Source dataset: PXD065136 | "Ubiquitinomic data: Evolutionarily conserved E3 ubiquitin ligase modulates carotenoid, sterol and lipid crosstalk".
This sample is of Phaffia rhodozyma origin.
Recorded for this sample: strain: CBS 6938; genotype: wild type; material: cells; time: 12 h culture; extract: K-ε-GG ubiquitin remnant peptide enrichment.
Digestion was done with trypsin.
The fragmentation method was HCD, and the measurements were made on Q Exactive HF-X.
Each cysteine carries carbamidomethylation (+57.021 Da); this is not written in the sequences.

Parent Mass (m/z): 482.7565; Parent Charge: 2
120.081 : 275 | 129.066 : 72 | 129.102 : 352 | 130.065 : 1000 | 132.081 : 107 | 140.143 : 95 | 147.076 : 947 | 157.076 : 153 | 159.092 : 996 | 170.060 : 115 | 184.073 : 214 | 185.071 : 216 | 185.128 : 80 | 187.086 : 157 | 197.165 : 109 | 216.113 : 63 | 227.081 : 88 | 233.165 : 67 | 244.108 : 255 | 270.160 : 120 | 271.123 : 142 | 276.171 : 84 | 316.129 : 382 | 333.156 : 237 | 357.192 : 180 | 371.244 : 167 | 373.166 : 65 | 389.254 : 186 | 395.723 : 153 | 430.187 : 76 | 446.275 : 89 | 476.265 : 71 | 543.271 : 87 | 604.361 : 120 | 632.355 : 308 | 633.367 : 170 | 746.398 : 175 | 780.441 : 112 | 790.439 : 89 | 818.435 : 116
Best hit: KFLGWWGA
Confidence: firm, 99%
Other possibilities: nothing close
Mods: none | Elemental formula: C50H65N11O9 | Calculated mass: 963.4967 Da | Error: +1.8 ppm | Share of listed intensity explained: 52% | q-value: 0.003 | Protein match: Cytochrome b-c1 complex subunit 8 (A0A0F7SN78) | Location: 16-23 | Observed mass: 963.498 Da | Order not fixed by the main ion series: K1-F2, G7-A8
Matched peaks:
120.081 → imm(F)
129.066 → y2-H2O
147.076 → y2
159.092 → imm(W)
216.113 → internal GW-CO
244.108 → internal GW
276.171 → b2
333.156 → y3
357.192 → internal LGW
371.244 → b3-H2O
373.166 → internal WW
389.254 → b3
430.187 → internal GWW
446.275 → b4
543.271 → internal LGWW
604.361 → a5
632.355 → b5
790.439 → a6
818.435 → b6